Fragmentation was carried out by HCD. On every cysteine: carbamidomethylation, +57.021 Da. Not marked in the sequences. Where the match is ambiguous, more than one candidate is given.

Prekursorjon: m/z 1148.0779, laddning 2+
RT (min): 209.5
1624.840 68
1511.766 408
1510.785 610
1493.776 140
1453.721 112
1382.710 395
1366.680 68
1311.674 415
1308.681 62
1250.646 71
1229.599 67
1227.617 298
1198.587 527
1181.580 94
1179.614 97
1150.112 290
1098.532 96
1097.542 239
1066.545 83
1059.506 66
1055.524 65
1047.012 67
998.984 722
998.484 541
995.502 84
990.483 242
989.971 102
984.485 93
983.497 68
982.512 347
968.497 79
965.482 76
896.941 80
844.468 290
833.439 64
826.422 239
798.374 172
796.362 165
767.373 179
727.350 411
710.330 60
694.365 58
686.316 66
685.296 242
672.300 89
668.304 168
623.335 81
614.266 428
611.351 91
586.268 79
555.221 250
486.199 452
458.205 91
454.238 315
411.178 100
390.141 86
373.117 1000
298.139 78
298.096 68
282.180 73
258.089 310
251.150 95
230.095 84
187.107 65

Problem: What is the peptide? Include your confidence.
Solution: VSLPCDLGAALTDGVVLCHLAN
Reliability: near certain

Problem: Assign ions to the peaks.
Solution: y4 454.238 | y5 614.266 | y6 727.350 | y7 826.422 | y9 982.512 | y10 1097.542 | y11 1198.587 | y12 1311.674 | y13 1382.710 | y14 1453.721 | y15 1510.785 | y19^2 998.484 | y21^2 1098.532 | b2 187.107 | b6 672.300 | b10 984.485 | b19^2 989.971 | y6-NH3 710.330 | y9-NH3 965.482 | y11-NH3 1181.580 | b3-H2O 282.180 | b7-H2O 767.373 | PC-CO internal 230.095 | HL internal 251.150 | PC internal 258.089 | CH internal 298.096 | PCD internal 373.117 | LCH internal 411.178 | SLPC internal 458.205 | LPCD internal 486.199 | y19^2 isotope 998.984

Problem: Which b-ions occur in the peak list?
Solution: b2, b6, b10 and b19.

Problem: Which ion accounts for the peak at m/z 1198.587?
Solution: The signal at m/z 1198.587 is annotated y11: the last 11 residues (TDGVVLCHLAN), charge 1+.